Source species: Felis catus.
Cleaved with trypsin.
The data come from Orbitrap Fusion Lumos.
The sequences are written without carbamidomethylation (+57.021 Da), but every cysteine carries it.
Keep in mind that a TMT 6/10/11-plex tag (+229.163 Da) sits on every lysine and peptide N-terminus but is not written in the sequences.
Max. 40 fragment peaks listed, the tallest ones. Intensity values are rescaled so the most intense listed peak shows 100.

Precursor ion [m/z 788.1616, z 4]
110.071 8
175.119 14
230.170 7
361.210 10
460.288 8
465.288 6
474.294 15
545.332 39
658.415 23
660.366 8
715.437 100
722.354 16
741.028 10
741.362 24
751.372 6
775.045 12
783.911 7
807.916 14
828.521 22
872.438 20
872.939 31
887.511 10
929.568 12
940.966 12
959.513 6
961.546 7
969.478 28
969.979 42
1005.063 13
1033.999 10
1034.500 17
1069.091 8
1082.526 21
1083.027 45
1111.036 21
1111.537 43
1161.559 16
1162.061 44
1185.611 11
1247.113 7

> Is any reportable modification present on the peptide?
None to report.

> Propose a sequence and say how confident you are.
MLALGITGPEGHELCRPEAVEAEATLR
Conf.: firm
Alternatives: nothing close

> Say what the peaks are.
H immonium at 110.07, y1 at 175.12, whole tag at 230.17, b1 at 361.21, y4 at 460.29, b2 at 474.29, b3 at 545.33, b4 at 658.42, y6 at 660.37, b5 at 715.44, y20^3 at 741.03, y20^3 13C at 741.36, y13^2 at 751.37, p-NH3^4 at 783.91, y14^2 at 807.92, b6 at 828.52, y15^2 at 872.44, y15^2 13C at 872.94, b7 at 929.57, y16^2 at 940.97, y9 at 959.51, y17^2 at 969.48, y17^2 13C at 969.98, y18^2 at 1034.00, y18^2 13C at 1034.50, y19^2 at 1082.53, y19^2 13C at 1083.03, y20^2 at 1111.04, y20^2 13C at 1111.54, y21^2 at 1161.56, y11 at 1185.61

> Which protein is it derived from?
Amidohydrolase-related domain-containing protein (DPYS, A0ABI7YJM2), residues 222 to 248.